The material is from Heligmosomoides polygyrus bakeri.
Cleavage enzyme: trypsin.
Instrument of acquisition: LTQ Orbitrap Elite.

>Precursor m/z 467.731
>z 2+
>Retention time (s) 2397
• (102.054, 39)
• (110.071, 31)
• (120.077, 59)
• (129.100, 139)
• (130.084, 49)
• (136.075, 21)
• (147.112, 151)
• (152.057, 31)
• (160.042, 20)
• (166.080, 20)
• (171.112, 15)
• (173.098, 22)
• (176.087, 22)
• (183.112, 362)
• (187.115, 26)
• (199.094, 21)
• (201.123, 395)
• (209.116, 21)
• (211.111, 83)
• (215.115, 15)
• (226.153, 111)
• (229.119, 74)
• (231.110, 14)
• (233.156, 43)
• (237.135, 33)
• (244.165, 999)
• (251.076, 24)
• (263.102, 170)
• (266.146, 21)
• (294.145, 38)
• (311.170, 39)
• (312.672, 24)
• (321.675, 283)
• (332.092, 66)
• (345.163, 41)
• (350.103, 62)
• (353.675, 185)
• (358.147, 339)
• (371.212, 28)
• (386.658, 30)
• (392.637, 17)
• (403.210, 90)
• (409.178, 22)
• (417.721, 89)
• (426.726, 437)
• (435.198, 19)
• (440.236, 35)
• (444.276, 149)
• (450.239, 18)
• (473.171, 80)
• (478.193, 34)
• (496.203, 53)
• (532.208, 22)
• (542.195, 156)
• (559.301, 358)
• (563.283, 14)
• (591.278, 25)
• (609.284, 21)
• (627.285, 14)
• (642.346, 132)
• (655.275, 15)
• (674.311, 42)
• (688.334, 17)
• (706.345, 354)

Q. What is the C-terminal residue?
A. Lysine, K.

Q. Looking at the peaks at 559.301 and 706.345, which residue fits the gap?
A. The gap equals 147.044 and corresponds to methionine (M) with oxidation, which has a residue mass of 147.035.

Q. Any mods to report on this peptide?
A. Yes. Modification entry: oxidation on M3.

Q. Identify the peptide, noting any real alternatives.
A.
1. EVM[Oxidation]DSLPK (0.99)

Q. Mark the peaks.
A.
  147.112 y1
  244.165 y2
  444.276 y4
  559.301 y5
  706.345 y6
  353.675 y6 2+
  403.210 y7 2+
  229.119 b2
  130.084 y1-NH3
  226.153 y2-H2O
  642.346 y6-CH4SO
  688.334 y6-H2O
  321.675 y6-CH4SO 2+
  345.163 y6-NH3 2+
  371.212 y7-CH4SO 2+
  211.111 b2-H2O
  358.147 b3-H2O
  473.171 b4-H2O
  102.054 a1
  201.123 a2
  332.092 internal-M[Oxidation]DS-H2O
  350.103 internal-M[Oxidation]DS

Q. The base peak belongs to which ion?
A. The identity of the m/z 244.165 peak is y2: the last 2 residues (PK), charge 1+.